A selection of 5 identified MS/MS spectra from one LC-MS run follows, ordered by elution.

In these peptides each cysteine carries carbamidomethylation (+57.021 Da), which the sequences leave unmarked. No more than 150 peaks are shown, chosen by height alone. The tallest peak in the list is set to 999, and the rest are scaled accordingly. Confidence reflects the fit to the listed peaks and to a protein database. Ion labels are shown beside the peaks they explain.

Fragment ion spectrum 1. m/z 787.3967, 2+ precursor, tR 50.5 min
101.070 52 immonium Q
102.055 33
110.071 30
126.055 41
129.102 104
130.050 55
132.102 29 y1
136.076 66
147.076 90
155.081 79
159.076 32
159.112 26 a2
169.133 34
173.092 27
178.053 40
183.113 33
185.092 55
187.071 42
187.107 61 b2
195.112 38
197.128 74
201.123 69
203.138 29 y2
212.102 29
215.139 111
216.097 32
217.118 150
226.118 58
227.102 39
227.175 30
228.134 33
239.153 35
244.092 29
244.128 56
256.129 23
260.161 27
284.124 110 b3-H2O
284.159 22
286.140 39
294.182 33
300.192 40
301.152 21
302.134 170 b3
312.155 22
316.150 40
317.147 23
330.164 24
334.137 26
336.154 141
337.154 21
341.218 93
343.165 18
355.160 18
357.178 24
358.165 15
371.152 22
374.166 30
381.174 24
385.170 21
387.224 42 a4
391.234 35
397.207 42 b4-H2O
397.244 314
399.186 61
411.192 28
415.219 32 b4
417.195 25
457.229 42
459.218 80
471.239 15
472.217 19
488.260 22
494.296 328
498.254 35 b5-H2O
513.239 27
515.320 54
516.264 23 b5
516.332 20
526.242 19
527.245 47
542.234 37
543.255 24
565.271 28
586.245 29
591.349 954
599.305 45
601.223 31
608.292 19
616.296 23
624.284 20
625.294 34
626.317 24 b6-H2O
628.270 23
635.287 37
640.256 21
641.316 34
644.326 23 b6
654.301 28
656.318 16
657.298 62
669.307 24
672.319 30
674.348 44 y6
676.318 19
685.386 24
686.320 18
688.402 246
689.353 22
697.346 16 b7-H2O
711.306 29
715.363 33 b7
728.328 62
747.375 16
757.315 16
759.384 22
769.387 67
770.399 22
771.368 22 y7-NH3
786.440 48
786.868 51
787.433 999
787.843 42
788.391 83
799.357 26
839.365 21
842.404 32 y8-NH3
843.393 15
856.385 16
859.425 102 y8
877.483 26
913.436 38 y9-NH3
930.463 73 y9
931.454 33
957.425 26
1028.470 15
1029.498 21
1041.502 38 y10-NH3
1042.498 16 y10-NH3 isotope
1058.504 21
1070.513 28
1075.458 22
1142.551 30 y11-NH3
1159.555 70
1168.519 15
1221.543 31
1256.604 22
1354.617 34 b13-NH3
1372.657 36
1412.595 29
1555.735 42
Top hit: VSDLTQAANKNNDAL
Probability: 0.99

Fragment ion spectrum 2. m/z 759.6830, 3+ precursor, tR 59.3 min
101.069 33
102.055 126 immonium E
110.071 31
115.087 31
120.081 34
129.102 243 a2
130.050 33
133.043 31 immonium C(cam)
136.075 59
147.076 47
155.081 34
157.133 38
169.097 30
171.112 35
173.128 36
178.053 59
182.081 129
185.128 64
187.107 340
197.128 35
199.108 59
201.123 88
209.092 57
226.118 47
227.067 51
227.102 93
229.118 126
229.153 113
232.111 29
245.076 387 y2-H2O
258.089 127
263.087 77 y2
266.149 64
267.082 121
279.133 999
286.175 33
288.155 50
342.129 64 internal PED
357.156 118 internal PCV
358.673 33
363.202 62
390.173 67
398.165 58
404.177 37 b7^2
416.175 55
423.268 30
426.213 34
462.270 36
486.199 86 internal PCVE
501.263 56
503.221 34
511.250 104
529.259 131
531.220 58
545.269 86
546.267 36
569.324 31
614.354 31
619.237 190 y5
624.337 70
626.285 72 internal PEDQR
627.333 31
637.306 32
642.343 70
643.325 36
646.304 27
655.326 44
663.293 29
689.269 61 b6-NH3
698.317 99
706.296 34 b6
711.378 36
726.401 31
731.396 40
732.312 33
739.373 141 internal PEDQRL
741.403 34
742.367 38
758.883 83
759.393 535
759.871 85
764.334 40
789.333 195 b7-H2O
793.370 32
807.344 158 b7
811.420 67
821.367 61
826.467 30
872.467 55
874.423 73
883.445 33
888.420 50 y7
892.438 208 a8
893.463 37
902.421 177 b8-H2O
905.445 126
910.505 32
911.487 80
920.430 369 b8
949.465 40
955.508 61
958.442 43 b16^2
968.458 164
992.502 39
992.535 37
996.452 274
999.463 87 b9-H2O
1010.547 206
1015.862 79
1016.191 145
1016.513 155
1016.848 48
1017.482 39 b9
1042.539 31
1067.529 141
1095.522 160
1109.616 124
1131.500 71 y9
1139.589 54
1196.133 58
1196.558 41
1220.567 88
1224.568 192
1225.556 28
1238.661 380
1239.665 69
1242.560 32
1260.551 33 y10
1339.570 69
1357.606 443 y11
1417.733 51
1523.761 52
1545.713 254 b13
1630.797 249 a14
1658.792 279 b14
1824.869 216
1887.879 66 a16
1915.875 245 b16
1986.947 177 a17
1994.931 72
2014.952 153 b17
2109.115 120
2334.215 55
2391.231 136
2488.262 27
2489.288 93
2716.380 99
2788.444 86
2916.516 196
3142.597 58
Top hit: VGTKCCTLPEDQRLPCVED
Probability: 0.99

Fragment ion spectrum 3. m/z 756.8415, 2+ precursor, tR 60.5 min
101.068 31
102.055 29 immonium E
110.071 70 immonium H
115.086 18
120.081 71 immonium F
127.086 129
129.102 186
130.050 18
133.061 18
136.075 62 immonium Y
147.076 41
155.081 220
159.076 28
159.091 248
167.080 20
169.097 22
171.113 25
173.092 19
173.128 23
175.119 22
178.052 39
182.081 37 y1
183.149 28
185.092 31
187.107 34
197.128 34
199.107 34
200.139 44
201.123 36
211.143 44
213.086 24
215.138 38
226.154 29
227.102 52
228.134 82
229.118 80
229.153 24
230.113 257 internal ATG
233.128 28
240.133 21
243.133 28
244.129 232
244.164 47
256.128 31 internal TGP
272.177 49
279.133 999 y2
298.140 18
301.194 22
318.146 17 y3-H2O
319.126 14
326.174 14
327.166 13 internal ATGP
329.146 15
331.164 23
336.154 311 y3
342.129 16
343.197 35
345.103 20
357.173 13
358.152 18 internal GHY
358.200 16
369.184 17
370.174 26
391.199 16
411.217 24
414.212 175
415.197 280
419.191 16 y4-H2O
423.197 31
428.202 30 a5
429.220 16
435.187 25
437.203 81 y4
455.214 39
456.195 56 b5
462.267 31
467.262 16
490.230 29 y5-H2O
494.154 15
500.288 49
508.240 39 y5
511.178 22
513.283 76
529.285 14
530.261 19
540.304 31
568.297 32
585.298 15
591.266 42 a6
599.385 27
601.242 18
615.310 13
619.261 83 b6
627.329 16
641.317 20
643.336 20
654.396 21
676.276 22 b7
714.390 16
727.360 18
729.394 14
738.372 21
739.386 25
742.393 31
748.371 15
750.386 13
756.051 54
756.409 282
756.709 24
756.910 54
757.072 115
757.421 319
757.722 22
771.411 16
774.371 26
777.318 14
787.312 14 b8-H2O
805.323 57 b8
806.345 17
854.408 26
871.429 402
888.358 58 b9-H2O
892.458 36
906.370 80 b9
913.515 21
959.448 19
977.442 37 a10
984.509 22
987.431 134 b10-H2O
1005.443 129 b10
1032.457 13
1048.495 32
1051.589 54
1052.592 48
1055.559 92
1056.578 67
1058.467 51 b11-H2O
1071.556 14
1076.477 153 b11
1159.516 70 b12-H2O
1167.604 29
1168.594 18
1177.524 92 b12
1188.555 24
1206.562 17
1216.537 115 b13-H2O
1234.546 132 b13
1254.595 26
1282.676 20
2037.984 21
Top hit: GFGGHYGETVATGPY
Probability: 0.99

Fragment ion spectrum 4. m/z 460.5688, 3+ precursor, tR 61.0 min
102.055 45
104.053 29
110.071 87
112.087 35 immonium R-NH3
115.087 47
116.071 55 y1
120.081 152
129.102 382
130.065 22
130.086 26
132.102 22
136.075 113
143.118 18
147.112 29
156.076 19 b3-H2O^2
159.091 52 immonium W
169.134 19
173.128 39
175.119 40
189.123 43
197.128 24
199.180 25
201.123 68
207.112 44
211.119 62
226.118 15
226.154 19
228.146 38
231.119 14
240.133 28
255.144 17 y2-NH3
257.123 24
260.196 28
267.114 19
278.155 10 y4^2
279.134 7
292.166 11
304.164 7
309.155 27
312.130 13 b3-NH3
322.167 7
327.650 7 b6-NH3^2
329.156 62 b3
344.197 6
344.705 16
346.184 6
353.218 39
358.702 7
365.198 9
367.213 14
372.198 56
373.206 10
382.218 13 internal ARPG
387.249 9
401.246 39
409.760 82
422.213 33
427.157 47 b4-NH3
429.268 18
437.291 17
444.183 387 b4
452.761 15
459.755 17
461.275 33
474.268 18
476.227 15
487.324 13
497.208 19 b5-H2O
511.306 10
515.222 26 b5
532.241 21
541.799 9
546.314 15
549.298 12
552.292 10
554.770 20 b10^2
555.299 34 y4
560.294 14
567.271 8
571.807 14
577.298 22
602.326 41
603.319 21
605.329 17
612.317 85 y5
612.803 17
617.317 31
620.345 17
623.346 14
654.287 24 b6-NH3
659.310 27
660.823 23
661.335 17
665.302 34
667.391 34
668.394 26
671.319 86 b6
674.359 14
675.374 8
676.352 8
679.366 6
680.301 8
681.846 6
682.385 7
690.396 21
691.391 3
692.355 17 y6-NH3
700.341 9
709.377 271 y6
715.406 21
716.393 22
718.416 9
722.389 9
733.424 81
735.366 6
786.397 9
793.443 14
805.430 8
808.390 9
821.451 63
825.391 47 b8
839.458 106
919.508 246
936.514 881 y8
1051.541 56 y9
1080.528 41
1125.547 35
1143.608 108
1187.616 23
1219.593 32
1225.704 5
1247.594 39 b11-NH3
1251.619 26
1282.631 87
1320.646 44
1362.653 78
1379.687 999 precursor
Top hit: RGDDARPGPWRP
Probability: 0.99

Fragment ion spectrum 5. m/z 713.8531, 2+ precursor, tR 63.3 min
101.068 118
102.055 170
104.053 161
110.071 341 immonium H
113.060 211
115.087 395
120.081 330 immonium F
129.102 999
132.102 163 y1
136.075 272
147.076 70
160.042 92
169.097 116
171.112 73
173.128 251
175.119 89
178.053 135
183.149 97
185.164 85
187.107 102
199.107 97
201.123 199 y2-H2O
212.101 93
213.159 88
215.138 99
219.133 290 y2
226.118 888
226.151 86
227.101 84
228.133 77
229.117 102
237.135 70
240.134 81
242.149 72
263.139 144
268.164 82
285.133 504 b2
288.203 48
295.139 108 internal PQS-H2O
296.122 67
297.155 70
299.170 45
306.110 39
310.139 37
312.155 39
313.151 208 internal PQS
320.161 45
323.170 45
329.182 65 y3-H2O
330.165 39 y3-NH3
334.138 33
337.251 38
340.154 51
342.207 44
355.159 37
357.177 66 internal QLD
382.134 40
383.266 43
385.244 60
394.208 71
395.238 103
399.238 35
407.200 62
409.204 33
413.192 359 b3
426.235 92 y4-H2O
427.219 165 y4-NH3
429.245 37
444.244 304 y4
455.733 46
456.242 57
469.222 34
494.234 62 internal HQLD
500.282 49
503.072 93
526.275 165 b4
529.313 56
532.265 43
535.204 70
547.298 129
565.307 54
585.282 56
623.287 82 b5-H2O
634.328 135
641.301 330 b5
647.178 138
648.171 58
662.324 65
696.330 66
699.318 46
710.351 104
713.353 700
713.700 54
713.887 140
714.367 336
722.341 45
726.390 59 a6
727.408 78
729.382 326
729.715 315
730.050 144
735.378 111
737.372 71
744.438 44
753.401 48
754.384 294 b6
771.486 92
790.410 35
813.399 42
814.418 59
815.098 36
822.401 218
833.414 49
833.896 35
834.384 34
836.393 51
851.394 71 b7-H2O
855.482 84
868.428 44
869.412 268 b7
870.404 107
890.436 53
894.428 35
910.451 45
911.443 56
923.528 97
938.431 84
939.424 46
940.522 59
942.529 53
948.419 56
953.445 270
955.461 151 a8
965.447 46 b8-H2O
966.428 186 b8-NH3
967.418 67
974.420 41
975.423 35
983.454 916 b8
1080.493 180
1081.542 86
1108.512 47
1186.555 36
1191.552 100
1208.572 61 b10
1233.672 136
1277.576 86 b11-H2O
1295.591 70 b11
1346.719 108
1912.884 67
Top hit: FHQLDIDNPQSI
Probability: 0.99

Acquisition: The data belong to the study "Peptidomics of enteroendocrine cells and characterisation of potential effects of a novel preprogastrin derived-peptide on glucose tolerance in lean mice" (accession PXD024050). The sample was sourced from Mus musculus. The samples were not digested with a protease. What were the spectra measured on? Q Exactive.